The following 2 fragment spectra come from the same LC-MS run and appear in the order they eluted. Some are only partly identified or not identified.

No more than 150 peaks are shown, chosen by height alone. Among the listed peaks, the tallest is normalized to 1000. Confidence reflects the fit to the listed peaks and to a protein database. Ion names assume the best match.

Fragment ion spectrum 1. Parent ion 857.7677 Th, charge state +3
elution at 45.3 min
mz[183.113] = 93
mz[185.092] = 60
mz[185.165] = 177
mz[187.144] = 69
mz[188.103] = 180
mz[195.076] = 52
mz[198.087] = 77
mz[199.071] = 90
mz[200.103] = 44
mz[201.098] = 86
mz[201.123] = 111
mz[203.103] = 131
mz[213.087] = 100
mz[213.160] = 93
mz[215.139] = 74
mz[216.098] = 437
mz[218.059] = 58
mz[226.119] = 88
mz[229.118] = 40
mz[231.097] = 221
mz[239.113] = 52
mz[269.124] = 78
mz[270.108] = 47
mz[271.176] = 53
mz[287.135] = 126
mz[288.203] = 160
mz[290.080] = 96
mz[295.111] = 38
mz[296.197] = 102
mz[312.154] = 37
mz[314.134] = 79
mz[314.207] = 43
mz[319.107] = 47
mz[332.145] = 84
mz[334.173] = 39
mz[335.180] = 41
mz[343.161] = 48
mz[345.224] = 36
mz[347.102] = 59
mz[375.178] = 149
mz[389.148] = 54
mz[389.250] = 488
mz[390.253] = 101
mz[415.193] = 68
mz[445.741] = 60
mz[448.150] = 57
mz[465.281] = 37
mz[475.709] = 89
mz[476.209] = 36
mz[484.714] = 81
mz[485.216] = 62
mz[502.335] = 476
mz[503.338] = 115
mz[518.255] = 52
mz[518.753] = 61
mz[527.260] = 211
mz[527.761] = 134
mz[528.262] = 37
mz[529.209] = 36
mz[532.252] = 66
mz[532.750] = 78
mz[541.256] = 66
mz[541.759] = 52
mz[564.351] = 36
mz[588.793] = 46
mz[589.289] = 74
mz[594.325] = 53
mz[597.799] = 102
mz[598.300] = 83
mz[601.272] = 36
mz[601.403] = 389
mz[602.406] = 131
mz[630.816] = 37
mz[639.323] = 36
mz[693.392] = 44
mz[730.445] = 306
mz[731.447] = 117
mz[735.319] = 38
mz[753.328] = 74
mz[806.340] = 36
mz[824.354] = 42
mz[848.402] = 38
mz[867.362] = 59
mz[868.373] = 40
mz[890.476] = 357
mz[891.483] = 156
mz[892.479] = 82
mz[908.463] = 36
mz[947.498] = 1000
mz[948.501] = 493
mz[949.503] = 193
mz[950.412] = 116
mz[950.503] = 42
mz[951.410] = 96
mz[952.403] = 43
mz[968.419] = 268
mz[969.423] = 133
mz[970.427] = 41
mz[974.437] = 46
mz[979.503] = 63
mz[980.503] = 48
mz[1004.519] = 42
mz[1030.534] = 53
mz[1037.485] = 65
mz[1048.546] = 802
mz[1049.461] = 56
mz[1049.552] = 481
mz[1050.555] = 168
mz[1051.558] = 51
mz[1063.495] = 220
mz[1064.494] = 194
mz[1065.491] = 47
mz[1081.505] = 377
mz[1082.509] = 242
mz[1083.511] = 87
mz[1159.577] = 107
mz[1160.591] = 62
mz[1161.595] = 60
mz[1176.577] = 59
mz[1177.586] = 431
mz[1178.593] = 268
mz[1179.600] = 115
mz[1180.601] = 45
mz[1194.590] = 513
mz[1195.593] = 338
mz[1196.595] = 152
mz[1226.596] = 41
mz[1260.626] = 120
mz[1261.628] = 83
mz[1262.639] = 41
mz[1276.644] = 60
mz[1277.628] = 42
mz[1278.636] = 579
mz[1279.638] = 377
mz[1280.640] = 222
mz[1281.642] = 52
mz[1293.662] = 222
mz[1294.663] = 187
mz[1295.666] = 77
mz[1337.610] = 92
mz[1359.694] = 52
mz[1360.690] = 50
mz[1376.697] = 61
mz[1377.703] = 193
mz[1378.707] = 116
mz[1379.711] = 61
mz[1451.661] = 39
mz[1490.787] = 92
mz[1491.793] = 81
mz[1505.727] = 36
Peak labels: 183.113: int. VT-H2O, 185.165: int. LV-CO, 187.144: int. TI-CO, 188.103: a2, 198.087: b2-H2O, 199.071: b2-NH3, 200.103: int. AQ, 201.123: int. VT, 203.103: int. TE-CO, 213.087: int. TE-H2O, 213.160: int. LV, 215.139: int. TI, 216.098: b2, 218.059: int. GC[Carbamidomethyl], 229.118: int. EV, 231.097: int. TE, 239.113: int. HT, 269.124: b3-H2O, 270.108: b3-NH3, 271.176: y2-NH3, 287.135: b3, 288.203: y2, 290.080: int. C[Carbamidomethyl]E, 296.197: int. LVT-H2O, 314.134: int. TET-H2O, 314.207: int. LVT, 319.107: int. TGC[Carbamidomethyl], 332.145: int. TET, 347.102: int. GC[Carbamidomethyl]E, 389.148: int. C[Carbamidomethyl]EV, 389.250: y3, 390.253: y3 iso1, 415.193: b4, 445.741: y7^2, 448.150: int. ETGC[Carbamidomethyl], 465.281: int. HTIL, 475.709: b8-H2O^2, 476.209: b8-H2O^2 iso1, 484.714: b8^2, 485.216: b8^2 iso1, 502.335: y4, 503.338: y4 iso1, 532.252: b9-H2O^2, 532.750: b9-H2O^2 iso1, 541.256: b9^2, 541.759: b9^2 iso1, 588.793: b10-H2O^2, 597.799: b10^2, 598.300: b10^2 iso1, 601.272: b5, 601.403: y5, 602.406: y5 iso1, 630.816: y11-H2O^2, 730.445: y6, 731.447: y6 iso1, 890.476: y7, 891.483: y7 iso1, 892.479: y7 iso2, 947.498: y8, 948.501: y8 iso1, 949.503: y8 iso2, 950.412: b8-H2O, 950.503: y8 iso3, 951.410: b8-H2O iso1, 968.419: b8, 969.423: b8 iso1, 970.427: b8 iso2, 1030.534: y9-H2O, 1048.546: y9, 1049.552: y9 iso1, 1050.555: y9 iso2, 1051.558: y9 iso3, 1063.495: b9-H2O, 1064.494: b9-H2O iso1, 1065.491: b9-H2O iso2, 1081.505: b9, 1082.509: b9 iso1, 1083.511: b9 iso2, 1159.577: y10-H2O, 1176.577: b10-H2O, 1177.586: y10, 1178.593: y10 iso1, 1179.600: y10 iso2, 1180.601: y10 iso3, 1194.590: b10, 1195.593: b10 iso1, 1196.595: b10 iso2, 1260.626: y11-H2O, 1261.628: y11-H2O iso1, 1262.639: y11-H2O iso2, 1278.636: y11, 1279.638: y11 iso1, 1280.640: y11 iso2, 1281.642: y11 iso3, 1293.662: b11, 1294.663: b11 iso1, 1295.666: b11 iso2, 1359.694: y12-H2O, 1360.690: y12-H2O iso1, 1376.697: b12-H2O, 1377.703: y12, 1378.707: y12 iso1, 1379.711: y12 iso2, 1490.787: y13, 1491.793: y13 iso1, 1505.727: b13-H2O
Assignment: NTAQWEHTILVTETGC[Carbamidomethyl]EVLTLR 99%
Molecular formula: C111H179N31O37S
Precursor error: +0.5 ppm
Matched intensity: 87%
Measured neutral mass: 2570.281 Da
Residues the ladder does not order: N1-T2, E6-T8, L21-R22

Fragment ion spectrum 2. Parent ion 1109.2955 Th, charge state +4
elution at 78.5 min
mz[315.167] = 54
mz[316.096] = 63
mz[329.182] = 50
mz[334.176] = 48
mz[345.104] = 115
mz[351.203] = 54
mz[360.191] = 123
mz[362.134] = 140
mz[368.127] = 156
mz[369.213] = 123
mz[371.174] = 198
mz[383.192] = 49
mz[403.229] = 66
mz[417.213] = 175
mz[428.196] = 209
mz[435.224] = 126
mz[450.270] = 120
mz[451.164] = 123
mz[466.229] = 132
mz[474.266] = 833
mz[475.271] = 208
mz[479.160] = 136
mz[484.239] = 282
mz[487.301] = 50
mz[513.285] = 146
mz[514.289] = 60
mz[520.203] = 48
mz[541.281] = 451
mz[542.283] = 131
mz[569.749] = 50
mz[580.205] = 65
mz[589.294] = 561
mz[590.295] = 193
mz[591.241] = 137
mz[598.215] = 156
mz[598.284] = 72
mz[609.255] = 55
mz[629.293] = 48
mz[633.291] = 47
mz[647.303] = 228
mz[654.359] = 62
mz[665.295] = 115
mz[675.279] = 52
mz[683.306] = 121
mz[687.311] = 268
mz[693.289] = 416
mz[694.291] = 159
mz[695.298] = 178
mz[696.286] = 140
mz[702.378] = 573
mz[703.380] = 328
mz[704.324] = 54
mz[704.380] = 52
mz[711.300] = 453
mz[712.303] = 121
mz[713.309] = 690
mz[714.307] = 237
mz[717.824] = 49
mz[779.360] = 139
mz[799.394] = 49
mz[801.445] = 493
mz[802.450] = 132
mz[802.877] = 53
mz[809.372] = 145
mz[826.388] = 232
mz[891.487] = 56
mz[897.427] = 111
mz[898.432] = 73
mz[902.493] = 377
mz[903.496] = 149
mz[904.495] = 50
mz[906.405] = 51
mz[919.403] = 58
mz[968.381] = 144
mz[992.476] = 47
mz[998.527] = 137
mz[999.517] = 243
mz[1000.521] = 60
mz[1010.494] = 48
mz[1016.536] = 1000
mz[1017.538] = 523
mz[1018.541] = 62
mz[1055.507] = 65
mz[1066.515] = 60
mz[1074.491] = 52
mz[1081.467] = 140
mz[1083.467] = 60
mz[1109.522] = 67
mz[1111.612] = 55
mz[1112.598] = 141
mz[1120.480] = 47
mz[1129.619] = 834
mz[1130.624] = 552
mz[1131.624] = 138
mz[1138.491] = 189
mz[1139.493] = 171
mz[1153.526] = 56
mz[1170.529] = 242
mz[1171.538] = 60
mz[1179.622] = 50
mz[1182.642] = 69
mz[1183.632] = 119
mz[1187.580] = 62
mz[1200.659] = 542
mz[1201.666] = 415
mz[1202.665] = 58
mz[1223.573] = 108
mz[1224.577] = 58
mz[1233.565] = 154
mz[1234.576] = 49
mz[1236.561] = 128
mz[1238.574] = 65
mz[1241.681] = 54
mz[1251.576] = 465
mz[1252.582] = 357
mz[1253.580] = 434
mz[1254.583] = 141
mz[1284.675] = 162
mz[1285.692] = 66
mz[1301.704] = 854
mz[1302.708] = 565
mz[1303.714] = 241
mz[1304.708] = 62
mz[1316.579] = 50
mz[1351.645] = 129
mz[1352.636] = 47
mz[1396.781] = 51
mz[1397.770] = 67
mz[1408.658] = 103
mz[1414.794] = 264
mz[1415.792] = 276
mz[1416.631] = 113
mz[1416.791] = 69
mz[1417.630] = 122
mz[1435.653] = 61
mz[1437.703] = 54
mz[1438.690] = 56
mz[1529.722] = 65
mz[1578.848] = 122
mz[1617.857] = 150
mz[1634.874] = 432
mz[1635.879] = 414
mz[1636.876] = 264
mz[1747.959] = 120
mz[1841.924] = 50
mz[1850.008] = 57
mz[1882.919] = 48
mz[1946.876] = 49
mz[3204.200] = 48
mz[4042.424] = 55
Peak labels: 403.229: y3, 474.266: y4, 475.271: y4 iso1, 902.493: y8, 903.496: y8 iso1, 904.495: y8 iso2, 1112.598: y10-H2O, 1301.704: y23^2, 1841.924: y33^2
Assignment: C[Carbamidomethyl]LYEGETAQIQSHISDTSIILSMDNNRNLDLDSIIAEVR 60%
Measured neutral mass: 4433.153 Da

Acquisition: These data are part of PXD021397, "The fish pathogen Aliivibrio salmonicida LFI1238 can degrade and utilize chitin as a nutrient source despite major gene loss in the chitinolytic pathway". The sample derives from Aliivibrio salmonicida LFI1238. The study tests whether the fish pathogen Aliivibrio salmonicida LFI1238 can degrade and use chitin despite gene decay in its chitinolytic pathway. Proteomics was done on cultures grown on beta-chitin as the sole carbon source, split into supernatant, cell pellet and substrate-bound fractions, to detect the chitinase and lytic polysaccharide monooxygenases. Experimental condition: strain: LFI1238; medium: minimal medium with 1% beta-chitin as sole carbon source; time: mid-exponential phase. The protein sample was treated with trypsin for digestion. Mass spectrometer: Q Exactive. Fragmentation method: HCD.